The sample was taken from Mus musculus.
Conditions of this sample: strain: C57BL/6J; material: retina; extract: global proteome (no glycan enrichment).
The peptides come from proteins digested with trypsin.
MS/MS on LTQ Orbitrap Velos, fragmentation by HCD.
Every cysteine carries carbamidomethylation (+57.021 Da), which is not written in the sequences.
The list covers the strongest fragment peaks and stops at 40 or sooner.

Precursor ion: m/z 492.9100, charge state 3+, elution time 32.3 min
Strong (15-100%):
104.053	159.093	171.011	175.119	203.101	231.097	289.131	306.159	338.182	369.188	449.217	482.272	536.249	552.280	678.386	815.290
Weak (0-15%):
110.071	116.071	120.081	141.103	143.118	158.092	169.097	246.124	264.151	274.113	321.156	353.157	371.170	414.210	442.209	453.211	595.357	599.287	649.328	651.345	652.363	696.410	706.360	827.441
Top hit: APSWIDTGLSE[Methyl]MR (confidence 90%)
Modifications: methylation on E11; Elemental formula: C64H101N17O21S; Calculated mass: 1475.7079 Da; Precursor mass error: +0.2 ppm; Protein: Alpha-crystallin B chain (Cryab, P23927); Location: 57-69; Species: Mus musculus
What each peak is: imm M (104.053); a2 (141.103); y1-NH3 (158.092); imm W (159.093); b2 (169.097); y1 (175.119); internal-SE[Methyl]-CO (203.101); internal-SE[Methyl] (231.097); y2-NH3 (289.131); y2 (306.159); internal-PSW-H2O (353.157); internal-PSW (371.170); a4 (414.210); b4 (442.209); y3 (449.217); y4 (536.249); y5 (649.328); y6 (706.360)